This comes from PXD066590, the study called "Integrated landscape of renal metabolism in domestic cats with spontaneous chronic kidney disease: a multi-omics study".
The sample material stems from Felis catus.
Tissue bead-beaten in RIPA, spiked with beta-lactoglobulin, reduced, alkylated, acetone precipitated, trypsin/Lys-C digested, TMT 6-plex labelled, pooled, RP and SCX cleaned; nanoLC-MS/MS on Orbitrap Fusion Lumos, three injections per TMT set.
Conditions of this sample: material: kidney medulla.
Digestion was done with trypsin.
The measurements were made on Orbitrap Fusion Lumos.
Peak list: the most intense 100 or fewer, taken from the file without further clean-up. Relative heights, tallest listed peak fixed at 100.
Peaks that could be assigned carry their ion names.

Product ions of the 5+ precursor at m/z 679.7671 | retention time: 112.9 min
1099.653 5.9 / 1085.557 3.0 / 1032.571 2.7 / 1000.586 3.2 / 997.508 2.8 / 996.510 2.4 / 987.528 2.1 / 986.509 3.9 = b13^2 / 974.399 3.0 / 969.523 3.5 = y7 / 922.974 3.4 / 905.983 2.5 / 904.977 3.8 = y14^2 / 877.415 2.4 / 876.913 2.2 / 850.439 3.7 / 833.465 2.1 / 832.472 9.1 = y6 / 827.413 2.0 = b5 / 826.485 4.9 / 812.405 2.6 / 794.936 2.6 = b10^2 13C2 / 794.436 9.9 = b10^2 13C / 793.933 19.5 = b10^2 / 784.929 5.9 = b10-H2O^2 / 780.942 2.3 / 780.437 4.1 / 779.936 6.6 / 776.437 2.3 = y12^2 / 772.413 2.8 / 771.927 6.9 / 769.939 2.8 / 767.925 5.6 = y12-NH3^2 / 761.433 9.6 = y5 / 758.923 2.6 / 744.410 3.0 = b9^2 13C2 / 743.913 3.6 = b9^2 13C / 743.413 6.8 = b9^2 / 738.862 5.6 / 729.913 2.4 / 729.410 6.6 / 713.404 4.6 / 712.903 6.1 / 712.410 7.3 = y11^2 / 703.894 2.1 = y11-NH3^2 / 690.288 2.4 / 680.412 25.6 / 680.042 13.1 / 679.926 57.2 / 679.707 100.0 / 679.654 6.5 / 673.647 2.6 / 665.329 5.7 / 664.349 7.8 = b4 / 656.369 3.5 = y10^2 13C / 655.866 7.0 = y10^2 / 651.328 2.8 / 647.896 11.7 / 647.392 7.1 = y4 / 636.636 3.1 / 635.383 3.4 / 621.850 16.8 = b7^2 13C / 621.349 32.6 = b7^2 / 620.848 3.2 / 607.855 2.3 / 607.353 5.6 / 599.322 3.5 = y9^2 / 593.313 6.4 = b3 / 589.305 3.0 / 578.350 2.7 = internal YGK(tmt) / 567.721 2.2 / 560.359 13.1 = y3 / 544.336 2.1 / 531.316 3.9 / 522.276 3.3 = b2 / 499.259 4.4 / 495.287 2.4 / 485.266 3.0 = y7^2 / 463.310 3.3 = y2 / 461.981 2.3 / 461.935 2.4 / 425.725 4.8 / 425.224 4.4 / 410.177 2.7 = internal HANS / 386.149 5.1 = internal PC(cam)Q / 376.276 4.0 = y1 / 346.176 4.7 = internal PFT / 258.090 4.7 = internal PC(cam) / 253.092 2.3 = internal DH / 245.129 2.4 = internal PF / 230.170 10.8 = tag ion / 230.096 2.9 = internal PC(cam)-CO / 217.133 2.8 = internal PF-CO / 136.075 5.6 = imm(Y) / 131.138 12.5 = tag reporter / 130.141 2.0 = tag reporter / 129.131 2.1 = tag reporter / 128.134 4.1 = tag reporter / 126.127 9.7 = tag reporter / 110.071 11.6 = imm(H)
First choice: (tmt)-YEAAYGK(tmt)PFTPC(cam)QLLIDHANSPSK(tmt), 99%
Modifications: a TMT 6/10/11-plex tag on the N-terminus, a TMT 6/10/11-plex tag on K7, carbamidomethylation on C12 and a TMT 6/10/11-plex tag on K24; Monoisotopic mass: 3393.8000 Da; Precursor mass error: -0.3 ppm; Backbone bonds with an ion: 18 of 23; Protein's organism: Felis catus; Neutral mass: 3393.799 Da